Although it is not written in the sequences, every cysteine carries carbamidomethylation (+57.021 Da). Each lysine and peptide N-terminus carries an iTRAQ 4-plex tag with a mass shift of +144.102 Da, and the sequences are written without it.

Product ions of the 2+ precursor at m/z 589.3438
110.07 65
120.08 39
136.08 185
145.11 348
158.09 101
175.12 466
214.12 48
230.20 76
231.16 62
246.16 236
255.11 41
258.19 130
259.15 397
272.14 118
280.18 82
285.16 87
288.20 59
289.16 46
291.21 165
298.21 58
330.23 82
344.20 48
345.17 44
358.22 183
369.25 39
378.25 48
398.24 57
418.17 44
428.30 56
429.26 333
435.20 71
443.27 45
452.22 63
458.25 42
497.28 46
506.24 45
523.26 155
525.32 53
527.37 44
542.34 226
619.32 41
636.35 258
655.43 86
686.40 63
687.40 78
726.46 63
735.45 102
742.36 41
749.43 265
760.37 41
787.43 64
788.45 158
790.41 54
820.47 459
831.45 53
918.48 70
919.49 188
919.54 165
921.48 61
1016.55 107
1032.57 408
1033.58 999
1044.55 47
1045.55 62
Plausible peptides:
  NVALLAYNR	99%
PTMs: only the fixed ones | Formula: C50[13C]3H88N15[15N]O14 | Monoisotopic mass: 1176.6737 Da | Mass error: -0.5 ppm | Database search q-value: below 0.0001 | Source protein: Prenylcysteine oxidase 1-like (Pcyox1l, Q8C7K6) | Residues: 466-474 | Species: Mus musculus | Precursor neutral mass: 1176.673 Da | Order not shown by the fragments: none
Peaks accounted for:
ion	m/z
y1	175.12
y7	820.47
b1	259.15
intact tag	145.11
b3	429.26
y6	749.43
y5	636.35
b4	542.34
imm(Y)	136.08
b2	358.22
y8	919.54
y4	523.26
y2-NH3	272.14
y1-NH3	158.09
b5	655.43
a2	330.23
y3-NH3	435.20
y3	452.22
b6	726.46
a1	231.16
ALL internal	298.21
b4-NH3	525.32
y2	289.16
y4-NH3	506.24
y5-NH3	619.32
ALLA internal	369.25

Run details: Sample species: Mus musculus. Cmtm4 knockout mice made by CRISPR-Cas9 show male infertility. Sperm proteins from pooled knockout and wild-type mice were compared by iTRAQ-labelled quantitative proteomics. The sample: material: sperm; itraq mix: Cmtm4 knockout and wild type. Proteins were subjected to digestion with trypsin. Instrument used: Q Exactive.